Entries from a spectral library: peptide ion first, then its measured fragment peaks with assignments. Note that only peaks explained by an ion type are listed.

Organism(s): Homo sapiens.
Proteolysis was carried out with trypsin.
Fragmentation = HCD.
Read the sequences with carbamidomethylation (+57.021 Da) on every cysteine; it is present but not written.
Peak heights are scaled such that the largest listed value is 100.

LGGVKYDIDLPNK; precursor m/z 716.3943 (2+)
129.10 100 y_1-H2O
130.09 29 y_1-NH3
136.08 79 Y immonium
147.11 62 y_1
200.14 16 a_3
228.13 26 b_3
342.20 16 int(IDL)
358.21 66 y_3
471.29 30 y_4
618.36 21 b_6
961.51 41 b_9
977.49 17 y_8
1074.59 19 b_10
How sure: 0.99

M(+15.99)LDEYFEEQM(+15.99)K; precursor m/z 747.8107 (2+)
120.08 15 F immonium
129.10 51 y_1-H2O
130.09 22 y_1-NH3
136.08 26 Y immonium
147.11 46 y_1
197.13 16 b_2-CH4SO
233.13 100 a_2
261.13 42 b_2
294.15 22 y_2
376.15 23 b_3
505.19 14 b_4
551.25 15 y_4
680.29 18 y_5
763.36 14 y_6-CH4SO
827.36 24 y_6
926.42 15 y_7-CH4SO
990.42 17 y_7
1170.49 20 y_9-CH4SO
1234.49 22 y_9
How sure: 0.99

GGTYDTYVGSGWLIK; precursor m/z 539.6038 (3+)
129.10 35 y_1-H2O
130.09 17 y_1-NH3
136.08 100 Y immonium
147.11 32 y_1
159.09 12 W immonium
187.14 11 y_3++
260.20 16 y_2
373.28 9 y_3
476.18 7 b_5-H2O
577.22 16 b_6-H2O
616.38 13 y_5
703.41 10 y_6
740.29 24 b_7-H2O
760.43 66 y_7
859.50 14 y_8
How sure: 0.99